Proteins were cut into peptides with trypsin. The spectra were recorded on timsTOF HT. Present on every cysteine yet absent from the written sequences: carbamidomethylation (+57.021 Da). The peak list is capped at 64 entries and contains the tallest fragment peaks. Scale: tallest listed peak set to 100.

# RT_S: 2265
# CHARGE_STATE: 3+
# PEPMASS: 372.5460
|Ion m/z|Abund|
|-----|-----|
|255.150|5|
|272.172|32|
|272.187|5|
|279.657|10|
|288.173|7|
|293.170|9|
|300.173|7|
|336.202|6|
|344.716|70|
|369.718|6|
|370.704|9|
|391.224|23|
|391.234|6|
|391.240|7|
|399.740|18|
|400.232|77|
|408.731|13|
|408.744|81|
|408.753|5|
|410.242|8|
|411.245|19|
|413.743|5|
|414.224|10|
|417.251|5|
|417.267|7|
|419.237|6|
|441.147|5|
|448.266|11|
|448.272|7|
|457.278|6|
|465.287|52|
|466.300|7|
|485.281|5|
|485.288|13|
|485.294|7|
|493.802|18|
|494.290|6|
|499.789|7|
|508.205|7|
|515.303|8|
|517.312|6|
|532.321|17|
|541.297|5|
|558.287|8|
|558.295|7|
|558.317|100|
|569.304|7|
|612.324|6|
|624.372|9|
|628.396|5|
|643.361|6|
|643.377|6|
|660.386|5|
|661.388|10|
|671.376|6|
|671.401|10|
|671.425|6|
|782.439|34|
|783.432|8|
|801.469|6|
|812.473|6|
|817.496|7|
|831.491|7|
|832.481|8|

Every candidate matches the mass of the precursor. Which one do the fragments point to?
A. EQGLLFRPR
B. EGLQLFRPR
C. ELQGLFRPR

Answer: B
Compare the matched b and y ions: 5 for A, 7 for B and 5 for C.

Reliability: 0.99
Annotation: 272.172 y2, 288.173 y4^2+, 344.716 y5^2+, 408.744 y6^2+, 465.287 y7^2+, 493.802 y8^2+, 541.297 b5, 255.150 y2-17, 411.245 y3-17, 558.317 y4-17, 279.657 y4-17^2+, 671.401 y5-17, 336.202 y5-17^2+, 400.232 y6-17^2+, 485.288 y8-17^2+, 414.224 b7-17^2+